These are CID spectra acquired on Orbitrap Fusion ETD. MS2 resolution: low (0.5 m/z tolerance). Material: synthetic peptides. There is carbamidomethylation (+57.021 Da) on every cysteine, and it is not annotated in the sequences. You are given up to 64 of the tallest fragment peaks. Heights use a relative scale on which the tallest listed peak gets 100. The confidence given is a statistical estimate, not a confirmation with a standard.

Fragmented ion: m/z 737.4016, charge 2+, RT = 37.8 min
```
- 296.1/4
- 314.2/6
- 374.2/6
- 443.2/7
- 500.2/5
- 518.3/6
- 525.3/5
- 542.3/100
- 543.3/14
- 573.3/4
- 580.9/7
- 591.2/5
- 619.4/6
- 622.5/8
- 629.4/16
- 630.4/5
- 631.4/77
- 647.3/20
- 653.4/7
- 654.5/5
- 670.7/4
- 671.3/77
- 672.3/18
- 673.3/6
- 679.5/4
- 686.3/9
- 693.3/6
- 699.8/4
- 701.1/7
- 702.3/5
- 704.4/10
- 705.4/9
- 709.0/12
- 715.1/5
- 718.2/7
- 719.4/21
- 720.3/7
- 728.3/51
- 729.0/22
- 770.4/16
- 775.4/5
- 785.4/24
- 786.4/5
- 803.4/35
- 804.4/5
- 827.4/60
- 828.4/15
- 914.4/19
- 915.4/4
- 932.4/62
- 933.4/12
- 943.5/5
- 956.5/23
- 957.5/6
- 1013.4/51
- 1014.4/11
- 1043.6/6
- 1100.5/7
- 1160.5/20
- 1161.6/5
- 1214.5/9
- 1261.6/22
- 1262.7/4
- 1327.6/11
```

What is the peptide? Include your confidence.
LVTFGEGVEPANLK, probability 0.99

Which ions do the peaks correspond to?
y3 +NLK 374.2 | y5 +PA 542.3 | y6 +E 671.3 | y7 +V 770.4 | y8 +G 827.4 | y9 +E 956.5 | y10 +G 1013.4 | y11 +F 1160.5 | y11^2+ 580.9 | y12 +T 1261.6 | y12^2+ 631.4 | b3 +LVT 314.2 | b5 +FG 518.3 | b6 +E 647.3 | b7 +G 704.4 | b8 +V 803.4 | b9 +E 932.4 | b11 +PA 1100.5 | b12 +N 1214.5 | b13 +L 1327.6 | y5-NH3 525.3 | y6-H2O 653.4 | y12-H2O^2+ 622.5 | b3-H2O 296.1 | b4-H2O 443.2 | b5-H2O 500.2 | b6-H2O 629.4 | b7-H2O 686.3 | b8-H2O 785.4 | b9-H2O 914.4 | a6 619.4 | a8 775.4 | precursor-H2O^2+ 728.3 | y5 M+1 543.3 | b6-H2O M+1 630.4 | y6 M+1 672.3 | b8 M+1 804.4 | y8 M+1 828.4 | b9-H2O M+1 915.4 | b9 M+1 933.4 | y9 M+1 957.5 | y10 M+1 1014.4 | y11 M+1 1161.6 | y12 M+1 1262.7

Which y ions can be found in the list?
y3, y5, y6, y7, y8, y9, y10, y11 and y12.

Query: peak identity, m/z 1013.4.
Ion: y10. m/z: 1013.4. Corresponds to the last 10 residues (GEGVEPANLK), charge 1+.